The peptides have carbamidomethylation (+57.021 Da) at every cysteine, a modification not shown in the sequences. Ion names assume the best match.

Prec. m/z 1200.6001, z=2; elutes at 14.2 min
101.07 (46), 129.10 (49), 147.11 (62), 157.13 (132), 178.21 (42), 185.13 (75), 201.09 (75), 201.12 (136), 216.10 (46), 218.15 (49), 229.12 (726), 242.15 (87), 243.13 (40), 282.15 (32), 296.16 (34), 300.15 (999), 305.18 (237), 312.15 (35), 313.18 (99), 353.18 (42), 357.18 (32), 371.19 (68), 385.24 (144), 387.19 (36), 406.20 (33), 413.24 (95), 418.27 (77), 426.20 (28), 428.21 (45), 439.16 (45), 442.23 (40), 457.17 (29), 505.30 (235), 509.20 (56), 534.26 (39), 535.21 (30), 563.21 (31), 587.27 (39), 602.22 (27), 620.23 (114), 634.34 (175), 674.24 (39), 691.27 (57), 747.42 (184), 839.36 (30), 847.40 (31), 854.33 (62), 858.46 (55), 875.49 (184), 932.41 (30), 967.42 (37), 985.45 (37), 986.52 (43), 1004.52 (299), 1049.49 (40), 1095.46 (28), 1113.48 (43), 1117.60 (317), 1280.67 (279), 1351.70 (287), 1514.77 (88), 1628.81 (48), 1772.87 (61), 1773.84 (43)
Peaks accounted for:
y1 +K: 147.11
y2 +A: 218.15
y3 +S: 305.18
y4 +L: 418.27
y5 +S: 505.30
y6 +E: 634.34
y7 +L: 747.42
y8 +Q: 875.49
y9 +E: 1004.52
y10 +L: 1117.60
y11 +Y: 1280.67
y12 +A: 1351.70
y13 +Y: 1514.77
y14 +N: 1628.81
y16 +GS: 1772.87
b2 +VE: 229.12
b3 +A: 300.15
b4 +I: 413.24
b10: 1049.49
y1-H2O: 129.10
y8-NH3: 858.46
y9-H2O: 986.52
b3-H2O: 282.15
a2: 201.12
a4: 385.24
AI-CO internal: 157.13
AI internal: 185.13
EA internal: 201.09
QS internal: 216.10
IQ internal: 242.15
LE internal: 243.13
AIQ internal: 313.18
LEQ-H2O internal: 353.18
LEQ internal: 371.19
EAIQ internal: 442.23
YLEQ internal: 534.26
imm(Q): 101.07
Possible sequences:
#1 VEAIQSGSNYAYLEQLESLSAK - 99%
PTMs: none | Molecular formula: C105H166N26O38 | Calculated mass: 2399.1856 Da | Precursor error: +0.0 ppm | Matched intensity: 84% | Cleavages seen: 18 of 21 | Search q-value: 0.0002 | Stretches of unproven order: V1-E2, Q5-S6, G7-S8

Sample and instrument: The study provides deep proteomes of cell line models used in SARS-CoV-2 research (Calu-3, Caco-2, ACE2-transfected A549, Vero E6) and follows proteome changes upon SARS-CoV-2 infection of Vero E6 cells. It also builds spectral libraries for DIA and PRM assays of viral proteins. The sample: material: cells. Digest: trypsin. Spectrometer: Orbitrap Fusion Lumos.